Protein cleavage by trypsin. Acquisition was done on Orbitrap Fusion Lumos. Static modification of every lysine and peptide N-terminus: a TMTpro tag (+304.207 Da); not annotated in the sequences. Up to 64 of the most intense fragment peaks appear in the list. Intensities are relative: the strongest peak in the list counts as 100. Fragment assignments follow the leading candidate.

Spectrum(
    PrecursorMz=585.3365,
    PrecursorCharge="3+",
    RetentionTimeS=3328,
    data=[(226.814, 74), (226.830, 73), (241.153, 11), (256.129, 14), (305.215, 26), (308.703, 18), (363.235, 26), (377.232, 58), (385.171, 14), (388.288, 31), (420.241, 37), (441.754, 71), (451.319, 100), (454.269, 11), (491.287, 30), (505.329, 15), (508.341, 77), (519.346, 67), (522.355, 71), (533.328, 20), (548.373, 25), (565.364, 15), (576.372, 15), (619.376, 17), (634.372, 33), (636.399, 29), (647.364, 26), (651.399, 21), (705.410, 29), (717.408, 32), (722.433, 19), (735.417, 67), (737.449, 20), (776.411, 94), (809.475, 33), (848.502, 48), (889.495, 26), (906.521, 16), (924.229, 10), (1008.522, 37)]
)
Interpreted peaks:
* 451.319 = y1 +K
* 508.341 = y2 +G
* 636.399 = y3 +Q
* 737.449 = y4 +T
* 420.241 = b1 +D
* 533.328 = b2 +L
* 647.364 = b3 +N
* 776.411 = b4 +E
* 889.495 = b5 +L
* 505.329 = a2
* 619.376 = a3
* 305.215 = cleaved tag
ID: DLNELQTQGK
Assignment confidence: almost certain, 99%
Competing matches: n/a
Molecular formula: C63[13C]14H130N16[15N]4O25
Theoretical neutral mass: 1752.9867 Da
Mass error: +0.5 ppm
Explained intensity: 33%
Cleavages seen: 9 of 9
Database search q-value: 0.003
Residues whose order the peaks leave open: none
Probable second peptide in the scan: TVETLPSAEAK [z=3] - y2 522.355, b3 634.372, y3 651.399, y4 722.433, b4 735.417, b5 848.502, y6 906.521